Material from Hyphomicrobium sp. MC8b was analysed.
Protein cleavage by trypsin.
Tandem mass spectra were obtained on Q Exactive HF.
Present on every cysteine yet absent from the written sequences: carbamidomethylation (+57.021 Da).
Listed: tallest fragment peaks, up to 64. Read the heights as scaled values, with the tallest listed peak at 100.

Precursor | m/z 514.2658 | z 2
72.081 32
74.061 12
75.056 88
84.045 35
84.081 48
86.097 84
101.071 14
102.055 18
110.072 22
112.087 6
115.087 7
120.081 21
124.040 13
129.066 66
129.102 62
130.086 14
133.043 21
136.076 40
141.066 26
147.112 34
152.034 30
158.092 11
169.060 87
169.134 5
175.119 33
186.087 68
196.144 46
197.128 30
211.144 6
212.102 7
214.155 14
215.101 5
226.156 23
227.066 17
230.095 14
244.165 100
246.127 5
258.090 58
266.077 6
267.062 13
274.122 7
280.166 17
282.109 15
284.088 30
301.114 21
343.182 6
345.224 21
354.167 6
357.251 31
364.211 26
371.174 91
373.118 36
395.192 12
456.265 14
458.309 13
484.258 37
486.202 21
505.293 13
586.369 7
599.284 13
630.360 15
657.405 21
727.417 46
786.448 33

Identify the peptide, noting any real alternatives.
GQDPCILPK, secure, 99%

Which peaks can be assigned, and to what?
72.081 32 ?
74.061 12 ?
75.056 88 ?
84.045 35 immonium Q-NH3
84.081 48 immonium K-NH3
86.097 84 immonium L/I
101.071 14 immonium Q
102.055 18 ?
110.072 22 ?
112.087 6 ?
115.087 7 ?
120.081 21 ?
124.040 13 ?
129.066 66 ?
129.102 62 y1-H2O
130.086 14 y1-NH3
133.043 21 immonium C(cam)
136.076 40 ?
141.066 26 ?
147.112 34 y1
152.034 30 ?
158.092 11 a2
169.060 87 b2-NH3
169.134 5 ?
175.119 33 ?
186.087 68 b2
196.144 46 ?
197.128 30 ?
211.144 6 ?
212.102 7 ?
214.155 14 ?
215.101 5 ?
226.156 23 y2-H2O
227.066 17 ?
230.095 14 ?
244.165 100 y2
246.127 5 ?
258.090 58 ?
266.077 6 ?
267.062 13 ?
274.122 7 ?
280.166 17 ?
282.109 15 ?
284.088 30 b3-NH3
301.114 21 b3
343.182 6 ?
345.224 21 ?
354.167 6 ?
357.251 31 y3
364.211 26 y6++
371.174 91 internal PCI
373.118 36 internal DPC
395.192 12 ?
456.265 14 ?
458.309 13 ?
484.258 37 internal PCIL
486.202 21 internal DPCI
505.293 13 ?
586.369 7 ?
599.284 13 ?
630.360 15 y5
657.405 21 ?
727.417 46 y6
786.448 33 ?

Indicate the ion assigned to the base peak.
m/z 244.165 is labelled y2, which refers to the last 2 residues (PK), charge 1+.

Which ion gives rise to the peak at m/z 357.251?
The ion y3 accounts for m/z 357.251: the last 3 residues (LPK), charge 1+.

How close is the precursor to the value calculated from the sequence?
The error is +0.2 ppm relative to the theoretical m/z of 514.2657.

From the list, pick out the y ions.
y1, y2, y3, y5 and y6.